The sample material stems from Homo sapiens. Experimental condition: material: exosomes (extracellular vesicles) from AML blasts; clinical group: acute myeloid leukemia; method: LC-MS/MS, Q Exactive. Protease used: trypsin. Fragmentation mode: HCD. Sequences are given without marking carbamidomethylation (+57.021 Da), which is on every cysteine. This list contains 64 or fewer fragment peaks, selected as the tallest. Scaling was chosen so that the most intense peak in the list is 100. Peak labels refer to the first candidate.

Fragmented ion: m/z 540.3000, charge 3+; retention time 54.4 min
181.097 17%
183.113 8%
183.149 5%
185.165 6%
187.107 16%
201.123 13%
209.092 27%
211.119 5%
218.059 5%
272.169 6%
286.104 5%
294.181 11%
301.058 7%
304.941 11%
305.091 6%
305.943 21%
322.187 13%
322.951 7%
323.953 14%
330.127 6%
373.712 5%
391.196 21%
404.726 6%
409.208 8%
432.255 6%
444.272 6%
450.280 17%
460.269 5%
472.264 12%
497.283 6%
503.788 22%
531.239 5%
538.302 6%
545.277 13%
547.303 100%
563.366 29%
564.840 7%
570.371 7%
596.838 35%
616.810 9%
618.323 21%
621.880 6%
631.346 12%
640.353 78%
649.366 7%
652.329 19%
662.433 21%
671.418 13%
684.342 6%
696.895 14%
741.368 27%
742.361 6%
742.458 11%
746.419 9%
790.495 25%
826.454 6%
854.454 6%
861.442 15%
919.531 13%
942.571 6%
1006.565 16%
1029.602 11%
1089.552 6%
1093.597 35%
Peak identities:
internal-IS-H2O 183.113
internal-SV 187.107
internal-IS 201.123
b2-H2O+ 209.092
y2+ 322.187
b4-H2O+ 409.208
y3+ 450.280
y7++ 460.269
y13+++ 497.283
y8++ 503.788
y9-H2O++ 538.302
y9++ 547.303
y4+ 563.366
y10++ 596.838
y11-H2O++ 631.346
y11++ 640.353
y5+ 662.433
y12++ 696.895
y6+ 790.495
y7+ 919.531
y8+ 1006.565
y9+ 1093.597
Possible sequences:
1) EPISVSSEQVLKFR (very high, 99%)
Mods: none; Molecular formula: C72H119N19O23; Explained intensity: 56%; Stretches of unproven order: F13-R14